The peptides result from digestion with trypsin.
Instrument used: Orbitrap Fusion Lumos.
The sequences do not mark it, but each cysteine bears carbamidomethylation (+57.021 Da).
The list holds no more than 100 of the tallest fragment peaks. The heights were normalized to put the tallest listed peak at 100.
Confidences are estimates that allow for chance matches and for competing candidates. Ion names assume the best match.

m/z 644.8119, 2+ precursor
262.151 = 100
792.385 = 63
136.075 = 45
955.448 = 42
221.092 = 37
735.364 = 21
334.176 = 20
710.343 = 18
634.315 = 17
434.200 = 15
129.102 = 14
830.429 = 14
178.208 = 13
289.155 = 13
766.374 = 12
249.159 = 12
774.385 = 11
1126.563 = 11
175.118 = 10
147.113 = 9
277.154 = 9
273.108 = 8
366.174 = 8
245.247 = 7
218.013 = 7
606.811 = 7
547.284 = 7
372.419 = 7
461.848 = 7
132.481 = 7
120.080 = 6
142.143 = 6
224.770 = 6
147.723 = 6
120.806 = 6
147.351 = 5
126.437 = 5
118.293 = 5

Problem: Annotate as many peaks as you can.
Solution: 175.118 (y1 +R), 262.151 (y2 +S), 434.200 (y4 +GN(+0.98)), 547.284 (y5 +L), 634.315 (y6 +S), 735.364 (y7 +T), 792.385 (y8 +G), 955.448 (y9 +Y), 221.092 (b2 +YG), 334.176 (b3 +L), 249.159 (int. LY-CO), 277.154 (int. LY), 136.075 (Y immonium)

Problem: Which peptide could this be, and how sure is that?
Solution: {"YGLYGTSLGN(+0.98)SR": "99%"}

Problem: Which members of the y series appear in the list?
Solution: y1, y2, y4, y5, y6, y7, y8 and y9.

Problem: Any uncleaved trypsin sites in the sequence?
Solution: Zero missed sites.

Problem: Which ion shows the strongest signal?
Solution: The peak at m/z 262.151 is assigned to y2, which represents the last 2 residues (SR), charge 1+.